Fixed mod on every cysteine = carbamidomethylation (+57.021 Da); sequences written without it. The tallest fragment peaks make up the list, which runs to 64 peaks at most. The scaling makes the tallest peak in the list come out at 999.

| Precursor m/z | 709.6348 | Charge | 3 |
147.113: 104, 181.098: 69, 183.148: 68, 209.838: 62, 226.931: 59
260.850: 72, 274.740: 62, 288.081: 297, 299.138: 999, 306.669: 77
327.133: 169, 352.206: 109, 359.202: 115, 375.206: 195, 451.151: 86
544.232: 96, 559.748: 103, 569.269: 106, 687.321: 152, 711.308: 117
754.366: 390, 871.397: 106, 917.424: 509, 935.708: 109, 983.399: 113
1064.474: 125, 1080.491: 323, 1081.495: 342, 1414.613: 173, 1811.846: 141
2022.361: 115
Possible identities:
* YYDGDVGNYYYGQGHPMK	fairly high, 90%
Modifications: none | Molecular formula: C97H127N23O30S | Monoisotopic mass: 2125.8840 Da | Matched intensity: 63% | Backbone bonds with an ion: 7 of 17 | Source protein: Histone deacetylase 1 (HDAC1, Q13547) | Residues the ladder does not order: D3-V6, G7-Y9, G12-H15, P16-M17
Fragment matches:
147.113: 104 (y1+), 181.098: 69 (?), 183.148: 68 (?), 209.838: 62 (?), 226.931: 59 (?)
260.850: 72 (?), 274.740: 62 (?), 288.081: 297 (internal DGD), 299.138: 999 (a2+), 306.669: 77 (?)
327.133: 169 (b2+), 352.206: 109 (?), 359.202: 115 (?), 375.206: 195 (y3+), 451.151: 86 (?)
544.232: 96 (?), 559.748: 103 (?), 569.269: 106 (?), 687.321: 152 (?), 711.308: 117 (?)
754.366: 390 (y7+), 871.397: 106 (?), 917.424: 509 (y8+), 935.708: 109 (?), 983.399: 113 (?)
1064.474: 125 (?), 1080.491: 323 (y9+), 1081.495: 342 (y9+ isotope), 1414.613: 173 (y12+), 1811.846: 141 (?)
2022.361: 115 (?)

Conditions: The origin of the sample is Homo sapiens. Recorded for this sample: strain: LoVo. MS/MS fragmentation: HCD.